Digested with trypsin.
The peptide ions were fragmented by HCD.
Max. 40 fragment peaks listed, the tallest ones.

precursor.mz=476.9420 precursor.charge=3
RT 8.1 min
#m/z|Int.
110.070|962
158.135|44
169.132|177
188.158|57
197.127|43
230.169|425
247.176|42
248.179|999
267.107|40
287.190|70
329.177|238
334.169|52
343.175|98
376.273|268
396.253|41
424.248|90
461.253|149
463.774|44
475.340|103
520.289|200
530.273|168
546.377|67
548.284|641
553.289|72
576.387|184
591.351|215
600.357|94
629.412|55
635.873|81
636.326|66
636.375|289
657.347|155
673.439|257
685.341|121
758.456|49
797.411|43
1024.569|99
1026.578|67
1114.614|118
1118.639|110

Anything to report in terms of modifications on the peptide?
Yes. What should be reported: a TMT 6/10/11-plex tag on the N-terminus and a TMT 6/10/11-plex tag on K10.

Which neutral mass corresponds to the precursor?
Result 1427.804 Da; calc: (m/z − 1.00728) × 3.

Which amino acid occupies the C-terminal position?
K (lysine).

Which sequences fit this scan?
{"(+229.16)-GSSSHAPVTK(+229.16)": "98%"}

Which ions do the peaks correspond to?
immonium H (110.07), b4 (548.28), intact tag (230.17), y1 (376.27), y4 (673.44), a4 (520.29), y3 (576.39), internal PV-CO (169.13), b4-H2O (530.27), a5 (657.35), b3 (461.25), b5 (685.34), b5++ (343.18), b1 (287.19), b5-H2O++ (334.17), internal PV (197.13)